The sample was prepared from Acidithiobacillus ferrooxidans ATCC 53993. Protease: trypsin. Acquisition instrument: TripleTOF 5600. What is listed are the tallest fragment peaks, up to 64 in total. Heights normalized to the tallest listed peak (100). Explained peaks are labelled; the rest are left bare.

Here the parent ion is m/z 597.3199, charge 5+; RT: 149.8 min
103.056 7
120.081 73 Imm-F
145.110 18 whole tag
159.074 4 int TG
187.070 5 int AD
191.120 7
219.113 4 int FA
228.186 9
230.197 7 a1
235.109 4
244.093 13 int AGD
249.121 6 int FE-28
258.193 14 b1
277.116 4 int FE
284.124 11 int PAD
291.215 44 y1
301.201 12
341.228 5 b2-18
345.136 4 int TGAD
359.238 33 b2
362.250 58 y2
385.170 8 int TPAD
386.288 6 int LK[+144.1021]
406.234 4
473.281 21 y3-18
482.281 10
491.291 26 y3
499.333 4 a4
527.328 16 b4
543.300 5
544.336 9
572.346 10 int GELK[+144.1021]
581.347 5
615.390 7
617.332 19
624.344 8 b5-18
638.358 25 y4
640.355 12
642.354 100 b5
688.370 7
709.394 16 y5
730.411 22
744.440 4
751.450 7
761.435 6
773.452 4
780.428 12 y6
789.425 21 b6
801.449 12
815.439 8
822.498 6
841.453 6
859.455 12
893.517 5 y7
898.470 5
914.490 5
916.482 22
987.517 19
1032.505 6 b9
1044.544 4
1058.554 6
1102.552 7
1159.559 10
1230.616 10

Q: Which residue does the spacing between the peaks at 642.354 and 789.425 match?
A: The observed gap, 147.071, agrees with the residue mass of phenylalanine (F), 147.068.

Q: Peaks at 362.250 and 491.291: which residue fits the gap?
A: Peak-to-peak difference 129.041; matches glutamate (E), residue mass 129.043.

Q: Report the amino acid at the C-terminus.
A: K = lysine.

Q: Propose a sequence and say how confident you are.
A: [+144.1021]-LTPADFAGDAGELK[+144.1021]TGADALAAFEAK[+144.1021] (99%)

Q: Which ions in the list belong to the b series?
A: b1, b2, b4, b5, b6 and b9.

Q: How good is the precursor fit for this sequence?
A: Taking 597.3215 as the calculated m/z, the error equals -2.7 ppm.